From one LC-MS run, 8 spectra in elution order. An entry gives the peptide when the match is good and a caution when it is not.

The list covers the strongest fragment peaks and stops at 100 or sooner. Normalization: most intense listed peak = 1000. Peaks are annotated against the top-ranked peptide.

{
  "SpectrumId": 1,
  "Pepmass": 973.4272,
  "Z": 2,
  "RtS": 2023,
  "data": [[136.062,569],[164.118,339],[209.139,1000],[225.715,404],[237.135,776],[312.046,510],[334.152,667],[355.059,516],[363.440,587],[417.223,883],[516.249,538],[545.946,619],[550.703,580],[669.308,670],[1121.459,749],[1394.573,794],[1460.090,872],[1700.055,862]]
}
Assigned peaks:
- 209.139: a2
- 237.135: b2
- 334.152: b3-H2O
- 417.223: y3
- 669.308: y5
- 1121.459: y9
- 1394.573: y11
ID: HVDTVC[Carbamidomethyl]ISSYDHDNQR 90%
Elemental formula: C79H120N26O30S
Calculated monoisotopic mass: 1944.8384 Da
Order not fixed by the main ion series: H1-V2, D3-V5, C6-I7, S8-D11, H12-D13, N14-R16

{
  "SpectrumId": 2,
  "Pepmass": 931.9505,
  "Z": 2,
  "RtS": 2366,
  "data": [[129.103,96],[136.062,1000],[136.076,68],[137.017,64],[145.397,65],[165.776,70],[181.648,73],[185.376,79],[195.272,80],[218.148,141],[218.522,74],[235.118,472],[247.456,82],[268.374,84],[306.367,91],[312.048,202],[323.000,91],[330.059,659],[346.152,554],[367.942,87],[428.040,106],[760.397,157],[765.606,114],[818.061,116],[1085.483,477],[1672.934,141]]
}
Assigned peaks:
- 129.103: y1-H2O
- 136.076: immonium Y
- 218.148: y2
- 235.118: b2
- 346.152: b3-H2O
- 760.397: b7-H2O
- 1085.483: y9
ID: HPEITTVPYDSYQNAK 60%

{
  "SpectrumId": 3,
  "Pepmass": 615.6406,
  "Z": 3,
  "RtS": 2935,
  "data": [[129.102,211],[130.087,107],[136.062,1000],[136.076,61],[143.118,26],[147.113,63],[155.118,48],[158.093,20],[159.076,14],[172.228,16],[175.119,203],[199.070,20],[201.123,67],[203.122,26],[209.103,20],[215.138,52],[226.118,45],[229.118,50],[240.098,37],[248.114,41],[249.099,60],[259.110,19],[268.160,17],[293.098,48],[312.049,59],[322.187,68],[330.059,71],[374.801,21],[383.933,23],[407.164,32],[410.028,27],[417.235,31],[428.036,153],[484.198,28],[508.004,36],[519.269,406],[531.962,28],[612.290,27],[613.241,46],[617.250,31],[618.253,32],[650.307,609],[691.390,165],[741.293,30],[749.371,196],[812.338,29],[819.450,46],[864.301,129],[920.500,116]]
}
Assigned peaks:
- 158.093: y1-NH3
- 175.119: y1
- 209.103: b2
- 484.198: b4
- 613.241: b5
- 691.390: y5
- 741.293: b6
- 812.338: b7
- 819.450: y6
- 920.500: y7
ID: HAM[Oxidation]QEQALTQFLQQR 90%
Elemental formula: C78H125N25O25S
Calculated monoisotopic mass: 1843.8999 Da
Order not fixed by the main ion series: H1-A2, M3-Q4, F11-Q14

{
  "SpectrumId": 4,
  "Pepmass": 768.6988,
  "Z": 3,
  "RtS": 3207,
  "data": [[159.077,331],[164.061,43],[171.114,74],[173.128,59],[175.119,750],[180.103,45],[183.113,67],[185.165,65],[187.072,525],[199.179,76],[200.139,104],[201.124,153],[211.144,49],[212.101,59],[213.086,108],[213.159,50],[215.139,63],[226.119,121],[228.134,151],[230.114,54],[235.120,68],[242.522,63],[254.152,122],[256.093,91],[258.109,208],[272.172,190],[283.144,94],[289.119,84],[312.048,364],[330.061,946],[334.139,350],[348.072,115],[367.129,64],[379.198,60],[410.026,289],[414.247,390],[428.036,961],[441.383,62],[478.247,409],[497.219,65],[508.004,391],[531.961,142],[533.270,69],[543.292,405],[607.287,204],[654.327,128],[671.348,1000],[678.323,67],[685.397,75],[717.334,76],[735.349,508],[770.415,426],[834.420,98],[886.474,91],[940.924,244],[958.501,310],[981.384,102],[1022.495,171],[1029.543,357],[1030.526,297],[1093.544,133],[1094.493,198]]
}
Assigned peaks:
- 159.077: a2
- 175.119: y1
- 187.072: b2
- 334.139: b3
- 414.247: y4-CH4SO
- 478.247: y4
- 543.292: y5-CH4SO
- 607.287: y5
- 671.348: y6-CH4SO
- 717.334: y6-H2O
- 735.349: y6
- 770.415: y7-CH4SO
- 834.420: y7
- 958.501: y9-CH4SO
- 1022.495: y9
- 1029.543: y10-CH4SO
- 1093.544: y10
- 1094.493: b10-H2O
ID: GEFYTQDGTLVASTVQEGVM[Oxidation]R 90%
Elemental formula: C98H154N26O36S
Calculated monoisotopic mass: 2303.0740 Da
Order not fixed by the main ion series: G1-E2, Y4-V11, S13-T14, G18-M20

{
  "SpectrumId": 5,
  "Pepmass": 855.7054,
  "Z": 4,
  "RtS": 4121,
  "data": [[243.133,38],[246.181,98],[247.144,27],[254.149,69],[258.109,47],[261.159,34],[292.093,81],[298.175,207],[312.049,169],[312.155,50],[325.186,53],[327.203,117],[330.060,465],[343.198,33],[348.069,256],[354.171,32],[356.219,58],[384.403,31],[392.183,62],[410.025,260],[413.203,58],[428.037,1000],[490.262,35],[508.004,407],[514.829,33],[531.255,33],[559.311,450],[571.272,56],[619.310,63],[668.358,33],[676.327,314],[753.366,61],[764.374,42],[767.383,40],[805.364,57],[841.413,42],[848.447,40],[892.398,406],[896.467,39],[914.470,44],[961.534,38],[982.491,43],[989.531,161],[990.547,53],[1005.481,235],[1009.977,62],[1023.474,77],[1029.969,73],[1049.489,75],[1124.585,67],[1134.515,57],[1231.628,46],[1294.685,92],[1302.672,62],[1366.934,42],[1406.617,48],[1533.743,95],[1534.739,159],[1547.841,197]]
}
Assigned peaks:
- 246.181: y2
- 325.186: b3-H2O
- 343.198: b3
- 559.311: y5
- 896.467: y8
- 982.491: b10-H2O
- 1124.585: y10
- 1294.685: y12
- 1547.841: y15
ID: TQLPSGSELSLYDIAPVTPGVAVDLSHIPTDVK 60%

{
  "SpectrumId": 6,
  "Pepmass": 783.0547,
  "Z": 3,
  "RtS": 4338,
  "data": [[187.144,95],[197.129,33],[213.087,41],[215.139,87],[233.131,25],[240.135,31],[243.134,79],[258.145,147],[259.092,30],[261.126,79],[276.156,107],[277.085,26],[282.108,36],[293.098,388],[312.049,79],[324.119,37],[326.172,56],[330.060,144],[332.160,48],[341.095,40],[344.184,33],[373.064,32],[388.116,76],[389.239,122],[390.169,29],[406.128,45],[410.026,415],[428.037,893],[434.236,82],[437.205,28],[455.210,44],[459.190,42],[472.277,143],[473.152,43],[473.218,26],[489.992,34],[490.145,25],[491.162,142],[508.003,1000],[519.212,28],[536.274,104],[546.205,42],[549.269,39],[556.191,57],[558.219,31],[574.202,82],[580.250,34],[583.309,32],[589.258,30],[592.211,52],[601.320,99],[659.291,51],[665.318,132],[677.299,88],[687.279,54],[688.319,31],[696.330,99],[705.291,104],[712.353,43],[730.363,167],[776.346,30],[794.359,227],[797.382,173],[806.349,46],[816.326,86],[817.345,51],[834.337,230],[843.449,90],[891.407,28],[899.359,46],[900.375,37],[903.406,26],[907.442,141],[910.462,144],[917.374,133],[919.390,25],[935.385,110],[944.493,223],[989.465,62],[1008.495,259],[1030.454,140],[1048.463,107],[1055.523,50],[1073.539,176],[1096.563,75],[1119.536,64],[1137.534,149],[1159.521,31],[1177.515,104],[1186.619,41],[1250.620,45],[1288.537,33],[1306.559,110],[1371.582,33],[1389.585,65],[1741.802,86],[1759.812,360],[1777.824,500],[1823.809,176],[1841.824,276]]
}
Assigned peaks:
- 324.119: b3-NH3
- 434.236: y4
- 549.269: y5
- 558.219: b5-NH3
- 688.319: b6
- 696.330: y6
- 797.382: y7
- 910.462: y8
- 989.465: b9
- 1096.563: y10
ID: QDPYALETAYVSVITFDSTAR 90%
Elemental formula: C105H159N25O36
Calculated monoisotopic mass: 2346.1380 Da
Order not fixed by the main ion series: Q1-L6, E7-A9, Y10-V11, S12-V13, S18-R21

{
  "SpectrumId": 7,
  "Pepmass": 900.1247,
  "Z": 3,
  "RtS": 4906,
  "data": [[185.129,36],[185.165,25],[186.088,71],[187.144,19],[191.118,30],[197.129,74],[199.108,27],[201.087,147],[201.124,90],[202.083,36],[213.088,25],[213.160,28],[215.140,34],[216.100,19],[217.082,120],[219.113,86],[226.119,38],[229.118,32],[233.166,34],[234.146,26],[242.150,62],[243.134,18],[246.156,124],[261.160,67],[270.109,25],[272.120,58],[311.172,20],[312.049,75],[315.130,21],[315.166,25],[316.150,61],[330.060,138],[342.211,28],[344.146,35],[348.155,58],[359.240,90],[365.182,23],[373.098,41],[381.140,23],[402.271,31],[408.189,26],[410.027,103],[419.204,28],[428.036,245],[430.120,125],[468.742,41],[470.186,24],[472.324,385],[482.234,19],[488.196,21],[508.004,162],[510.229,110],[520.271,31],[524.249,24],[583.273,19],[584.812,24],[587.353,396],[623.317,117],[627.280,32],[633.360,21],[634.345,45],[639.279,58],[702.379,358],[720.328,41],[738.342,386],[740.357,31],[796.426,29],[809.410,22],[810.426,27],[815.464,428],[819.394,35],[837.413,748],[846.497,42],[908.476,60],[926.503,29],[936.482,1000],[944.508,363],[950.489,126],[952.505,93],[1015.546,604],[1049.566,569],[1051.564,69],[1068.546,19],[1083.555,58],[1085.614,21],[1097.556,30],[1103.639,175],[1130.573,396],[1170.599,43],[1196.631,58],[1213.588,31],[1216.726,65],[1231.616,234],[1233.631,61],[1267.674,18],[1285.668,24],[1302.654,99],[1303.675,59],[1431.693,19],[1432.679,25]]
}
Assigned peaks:
- 185.129: AL internal
- 185.165: VL-CO internal
- 191.118: FA-CO internal
- 201.087: AE internal
- 201.124: LD-CO internal
- 213.160: VL internal
- 215.140: EL-CO internal
- 217.082: TD internal
- 219.113: FA internal
- 229.118: LD internal
- 233.166: LF-CO internal
- 243.134: EL internal
- 246.156: y2
- 261.160: LF internal
- 342.211: y3-NH3
- 344.146: LDD internal
- 348.155: FAE internal
- 359.240: y3
- 419.204: b8++
- 468.742: b9++
- 472.324: y4
- 482.234: a5
- 510.229: b5
- 587.353: y5
- 623.317: b6
- 634.345: b12++
- 702.379: y6
- 720.328: b7-H2O
- 738.342: b7
- 815.464: y7
- 819.394: b8-H2O
- 837.413: b8
- 926.503: y8-H2O
- 936.482: b9
- 944.508: y8
- 1015.546: y9
- 1049.566: b10
- 1130.573: y10
- 1196.631: b11
- 1231.616: y11
- 1267.674: b12
- 1302.654: y12
- 1431.693: y13
ID: VSDHALDVVLFAEATDAELDDILAR 99%
Elemental formula: C118H188N30O42
Calculated monoisotopic mass: 2697.3497 Da
Order not fixed by the main ion series: V1-A5, A24-R25

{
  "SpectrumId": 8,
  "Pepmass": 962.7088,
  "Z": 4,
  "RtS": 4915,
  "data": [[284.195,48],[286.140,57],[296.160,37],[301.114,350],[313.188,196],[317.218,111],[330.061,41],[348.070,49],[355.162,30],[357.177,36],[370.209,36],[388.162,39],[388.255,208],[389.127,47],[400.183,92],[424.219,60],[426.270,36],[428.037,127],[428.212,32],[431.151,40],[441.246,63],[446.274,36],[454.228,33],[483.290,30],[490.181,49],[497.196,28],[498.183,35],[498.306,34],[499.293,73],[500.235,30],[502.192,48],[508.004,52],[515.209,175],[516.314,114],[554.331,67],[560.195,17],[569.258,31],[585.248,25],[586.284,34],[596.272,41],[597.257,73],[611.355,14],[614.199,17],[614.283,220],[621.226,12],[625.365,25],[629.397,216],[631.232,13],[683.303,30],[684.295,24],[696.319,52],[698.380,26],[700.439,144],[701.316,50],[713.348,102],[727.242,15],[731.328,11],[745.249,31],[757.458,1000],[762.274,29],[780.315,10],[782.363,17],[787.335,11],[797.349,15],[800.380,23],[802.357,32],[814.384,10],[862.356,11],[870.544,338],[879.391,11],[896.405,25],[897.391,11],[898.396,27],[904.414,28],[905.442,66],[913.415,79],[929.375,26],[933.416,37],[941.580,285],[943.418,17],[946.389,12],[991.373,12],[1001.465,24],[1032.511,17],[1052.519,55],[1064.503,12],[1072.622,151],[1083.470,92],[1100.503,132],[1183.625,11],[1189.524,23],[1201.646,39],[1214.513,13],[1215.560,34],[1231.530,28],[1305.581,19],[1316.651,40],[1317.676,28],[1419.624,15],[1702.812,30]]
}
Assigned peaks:
- 286.140: DAV internal
- 301.114: b3
- 313.188: IQA internal
- 317.218: y3
- 357.177: DIQ internal
- 370.209: GALQ internal
- 388.162: SNW internal
- 388.255: y4
- 400.183: b4
- 426.270: IQAI internal
- 428.212: DIQA internal
- 431.151: SNND internal
- 497.196: b5-H2O
- 498.183: b5-NH3
- 499.293: y5-NH3
- 515.209: b5
- 516.314: y5
- 586.284: a6
- 596.272: b6-H2O
- 597.257: b6-NH3
- 614.283: b6
- 629.397: y6
- 696.319: b7-NH3
- 700.439: y7
- 713.348: b7
- 757.458: y8
- 782.363: b8-H2O
- 800.380: b8
- 870.544: y9
- 896.405: b9-H2O
- 897.391: b9-NH3
- 905.442: y35++++
- 941.580: y10
- 1072.622: y11
- 1083.470: b10-NH3
- 1100.503: b10
- 1214.513: b11-NH3
- 1231.530: b11
- 1419.624: b13
ID: NDAVDVVSNWMTSGEDIQAIASNNDEMAIGALQALGK 99%
Elemental formula: C161H259N45O60S2
Calculated monoisotopic mass: 3846.8040 Da
Order not fixed by the main ion series: N1-D2, N9-W10, T12-S13, G14-E26, L35-K37

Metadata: Phosphopeptide enrichment by HAMMOC; proteomics LC-MS/MS processed with MaxQuant. The enzyme used for digestion was trypsin.